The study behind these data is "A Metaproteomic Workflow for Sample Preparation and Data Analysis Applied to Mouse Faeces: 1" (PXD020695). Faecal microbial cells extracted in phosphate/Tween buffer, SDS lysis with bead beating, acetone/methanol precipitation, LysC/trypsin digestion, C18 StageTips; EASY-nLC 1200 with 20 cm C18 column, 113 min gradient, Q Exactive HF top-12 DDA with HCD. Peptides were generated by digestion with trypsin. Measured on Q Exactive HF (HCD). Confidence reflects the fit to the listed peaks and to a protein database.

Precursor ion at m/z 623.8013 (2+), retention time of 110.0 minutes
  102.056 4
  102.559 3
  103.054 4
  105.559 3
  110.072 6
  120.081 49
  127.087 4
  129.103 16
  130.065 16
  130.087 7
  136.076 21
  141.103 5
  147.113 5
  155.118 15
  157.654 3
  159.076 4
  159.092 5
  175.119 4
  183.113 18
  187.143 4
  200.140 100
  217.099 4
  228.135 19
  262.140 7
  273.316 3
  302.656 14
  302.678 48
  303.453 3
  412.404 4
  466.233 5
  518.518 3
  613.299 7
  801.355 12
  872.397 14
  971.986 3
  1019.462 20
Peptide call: NIFAGMFGFDK
Confidence in the match: near certain, 99%
Chemical formula: C59H83N13O15S | Calculated monoisotopic mass: 1245.5852 Da | Bond coverage: 7 of 10 | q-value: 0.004 | Observed mass: 1245.588 Da | Order not shown by the fragments: N1-I2, G5-M6, G8-F9
Peak assignments: 200.140 = a2, 120.081 = immonium F, 1019.462 = y9, 228.135 = b2, 129.103 = y1-H2O, 872.397 = y8, 801.355 = y7, 130.087 = y1-NH3, 262.140 = y2, 613.299 = y5, 147.113 = y1, 466.233 = y4